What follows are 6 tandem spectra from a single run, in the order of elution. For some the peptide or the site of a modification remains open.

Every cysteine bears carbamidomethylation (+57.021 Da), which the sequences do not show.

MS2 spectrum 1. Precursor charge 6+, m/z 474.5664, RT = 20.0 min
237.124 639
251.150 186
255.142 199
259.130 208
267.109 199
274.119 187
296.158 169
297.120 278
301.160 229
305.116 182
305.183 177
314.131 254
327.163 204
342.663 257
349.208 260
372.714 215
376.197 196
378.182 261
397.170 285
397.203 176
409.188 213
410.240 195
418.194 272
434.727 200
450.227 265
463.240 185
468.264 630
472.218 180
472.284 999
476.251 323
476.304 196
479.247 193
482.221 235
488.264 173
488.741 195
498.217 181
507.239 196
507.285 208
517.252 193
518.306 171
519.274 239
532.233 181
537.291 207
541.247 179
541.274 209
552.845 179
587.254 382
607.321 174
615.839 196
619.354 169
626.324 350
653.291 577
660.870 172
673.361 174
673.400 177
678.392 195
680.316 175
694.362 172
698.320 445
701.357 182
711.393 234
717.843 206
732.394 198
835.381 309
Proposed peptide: TYAQIKPSETTSTKPSTGEHDDGHVR
How sure: 60%
Other candidates: other (40%)
What each peak is: {"a2": 237.124, "y7-H2O 2+": 409.188, "y7 2+": 418.194, "y4": 468.264, "y6-H2O": 680.316, "y6": 698.320, "y13 2+": 717.843, "y7": 835.381}

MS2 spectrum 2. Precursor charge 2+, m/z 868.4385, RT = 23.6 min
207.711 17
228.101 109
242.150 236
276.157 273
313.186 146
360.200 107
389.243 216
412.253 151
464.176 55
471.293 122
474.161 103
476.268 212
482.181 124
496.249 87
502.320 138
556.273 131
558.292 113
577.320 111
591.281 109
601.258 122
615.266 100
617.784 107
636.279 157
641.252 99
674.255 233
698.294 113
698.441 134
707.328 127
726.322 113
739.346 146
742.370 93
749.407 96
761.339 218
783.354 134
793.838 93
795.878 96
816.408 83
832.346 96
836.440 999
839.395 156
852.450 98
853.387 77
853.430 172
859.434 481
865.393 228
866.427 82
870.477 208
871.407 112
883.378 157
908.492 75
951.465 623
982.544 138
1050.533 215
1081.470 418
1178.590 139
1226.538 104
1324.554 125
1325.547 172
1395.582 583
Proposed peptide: ASSEEHLM(ox)HPVLIEK
How sure: 90%
Other candidates: nothing close
What each peak is: {"b3-H2O": 228.101, "y2": 276.157, "y3": 389.243, "y4": 502.320, "b11 2+": 617.784, "b6": 641.252, "y6": 698.441, "p-CH4SO 2+": 836.440, "p-H2O 2+": 859.434, "b8-H2O": 883.378, "y8": 982.544}

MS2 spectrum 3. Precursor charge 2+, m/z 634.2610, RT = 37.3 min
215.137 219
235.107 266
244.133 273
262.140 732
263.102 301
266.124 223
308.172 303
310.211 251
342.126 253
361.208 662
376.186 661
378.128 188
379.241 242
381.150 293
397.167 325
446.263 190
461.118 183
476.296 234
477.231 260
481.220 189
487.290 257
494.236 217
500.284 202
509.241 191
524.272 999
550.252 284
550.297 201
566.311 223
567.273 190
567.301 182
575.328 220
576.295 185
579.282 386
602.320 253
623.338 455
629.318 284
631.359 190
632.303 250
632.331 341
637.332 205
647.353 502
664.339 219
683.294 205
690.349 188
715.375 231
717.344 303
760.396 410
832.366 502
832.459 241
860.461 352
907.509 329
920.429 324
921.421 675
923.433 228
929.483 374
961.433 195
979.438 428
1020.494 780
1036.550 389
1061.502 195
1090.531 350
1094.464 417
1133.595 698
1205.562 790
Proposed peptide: (ac)-MDFDDDDKPK
How sure: 90%
Other candidates: nothing close
What each peak is: {"y8-H2O 2+": 481.220, "y4": 487.290, "y5": 602.320, "y6": 717.344, "y7": 832.366, "y8-H2O": 961.433, "y8": 979.438, "y9": 1094.464}

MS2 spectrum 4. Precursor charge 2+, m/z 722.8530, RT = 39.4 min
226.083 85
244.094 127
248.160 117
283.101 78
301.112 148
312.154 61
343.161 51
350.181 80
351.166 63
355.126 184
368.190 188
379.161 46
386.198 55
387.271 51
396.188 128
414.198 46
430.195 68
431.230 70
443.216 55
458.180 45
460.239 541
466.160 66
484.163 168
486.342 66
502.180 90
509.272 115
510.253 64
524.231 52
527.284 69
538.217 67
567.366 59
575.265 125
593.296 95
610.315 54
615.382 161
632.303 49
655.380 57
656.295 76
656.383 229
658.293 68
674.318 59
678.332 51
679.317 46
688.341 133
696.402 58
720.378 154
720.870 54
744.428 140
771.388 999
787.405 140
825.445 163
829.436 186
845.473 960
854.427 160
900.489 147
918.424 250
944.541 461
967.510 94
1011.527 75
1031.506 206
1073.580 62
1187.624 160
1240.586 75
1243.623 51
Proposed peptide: ENGLLM(ox)PVDPDTK
How sure: 99%
Other candidates: nothing close
What each peak is: {"b2-H2O": 226.083, "b2": 244.094, "y2": 248.160, "b3-H2O": 283.101, "b3": 301.112, "internal PVD": 312.154, "y7 2+": 386.198, "b4-H2O": 396.188, "b4": 414.198, "internal GLLM(ox)": 431.230, "y4-NH3": 443.216, "y4": 460.239, "b5-H2O": 509.272, "b5-NH3": 510.253, "internal PVDPD": 524.231, "b5": 527.284, "y5": 575.265, "b6-CH4SO": 610.315, "b6": 674.318, "y7": 771.388, "y8-CH4SO": 854.427, "y8": 918.424, "y9-CH4SO": 967.510, "y9": 1031.506}

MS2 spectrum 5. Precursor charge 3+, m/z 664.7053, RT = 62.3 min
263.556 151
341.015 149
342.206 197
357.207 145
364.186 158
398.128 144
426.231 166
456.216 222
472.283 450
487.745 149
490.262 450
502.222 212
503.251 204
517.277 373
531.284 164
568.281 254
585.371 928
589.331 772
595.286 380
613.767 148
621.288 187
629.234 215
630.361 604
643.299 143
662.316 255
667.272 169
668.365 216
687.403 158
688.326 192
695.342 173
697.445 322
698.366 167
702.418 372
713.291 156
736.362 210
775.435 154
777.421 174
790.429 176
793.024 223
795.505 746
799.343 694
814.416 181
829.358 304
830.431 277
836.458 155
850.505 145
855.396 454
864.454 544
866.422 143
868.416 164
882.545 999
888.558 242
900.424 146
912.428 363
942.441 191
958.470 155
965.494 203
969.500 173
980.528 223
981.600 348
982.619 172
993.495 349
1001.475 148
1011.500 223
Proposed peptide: VDEPTQELVVSPILSPIR
How sure: 90%
Other candidates: nothing close
What each peak is: {"y4": 472.283, "y5": 585.371, "y7": 795.505, "b7": 799.343, "y8": 882.545, "b8": 912.428, "y9": 981.600, "b9-H2O": 993.495, "b9": 1011.500}
Likely co-fragmented peptide: DPETGETVLESGALVLSDR [z=3] - y4 490.262, y5 589.331, b6 629.234, b8 829.358, b9 942.441

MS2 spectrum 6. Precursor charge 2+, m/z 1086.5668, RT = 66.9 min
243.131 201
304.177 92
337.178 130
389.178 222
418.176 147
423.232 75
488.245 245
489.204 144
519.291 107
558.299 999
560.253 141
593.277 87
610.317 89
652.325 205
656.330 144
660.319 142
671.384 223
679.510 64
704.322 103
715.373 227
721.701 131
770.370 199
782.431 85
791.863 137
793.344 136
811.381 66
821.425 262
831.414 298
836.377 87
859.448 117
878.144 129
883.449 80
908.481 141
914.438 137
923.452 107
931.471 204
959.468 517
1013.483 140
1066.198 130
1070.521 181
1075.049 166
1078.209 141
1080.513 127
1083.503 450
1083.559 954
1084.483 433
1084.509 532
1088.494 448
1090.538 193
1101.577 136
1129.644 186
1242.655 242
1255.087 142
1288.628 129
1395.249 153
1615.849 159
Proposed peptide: CTGVALSVAAGLLGACLPGTGAR
How sure: 90%
Other candidates: nothing close
What each peak is: {"b4": 418.176, "b5": 489.204, "y6": 558.299, "y7": 671.384, "y8": 831.414, "b9": 859.448, "y10": 959.468, "y13": 1242.655}

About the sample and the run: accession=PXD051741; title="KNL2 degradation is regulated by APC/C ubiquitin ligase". The sample was sourced from Arabidopsis thaliana. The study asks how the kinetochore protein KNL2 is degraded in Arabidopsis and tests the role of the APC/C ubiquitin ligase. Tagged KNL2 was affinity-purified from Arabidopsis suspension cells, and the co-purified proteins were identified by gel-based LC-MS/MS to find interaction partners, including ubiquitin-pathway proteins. Experimental condition: extract: IgG bead affinity purification, in-gel tryptic digest. Protease for the digest: trypsin. Acquisition instrument: maXis.